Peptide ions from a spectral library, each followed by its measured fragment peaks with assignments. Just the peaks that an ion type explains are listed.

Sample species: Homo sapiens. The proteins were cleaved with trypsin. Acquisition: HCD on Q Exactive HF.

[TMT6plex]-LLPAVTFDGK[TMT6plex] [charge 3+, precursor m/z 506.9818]
120.081 100 imm(F)
141.102 3 int PA-CO
169.097 4 int PA
201.123 3 int VT
221.128 30 int TF-CO
230.170 85 intact tag
235.108 3 int FD-CO
249.123 4 int TF
263.103 4 int FD
315.259 20 a1
343.254 58 b1
376.276 22 y1
428.343 9 a2
433.297 76 y2
456.338 100 b2
530.314 5 y3-H2O
548.324 51 y3
553.391 13 b3
596.433 20 a4
624.428 79 b4
695.392 14 y4
695.502 9 a5
723.496 12 b5
796.440 5 y5
806.534 7 b6-H2O
824.544 3 b6
Match confidence: very strong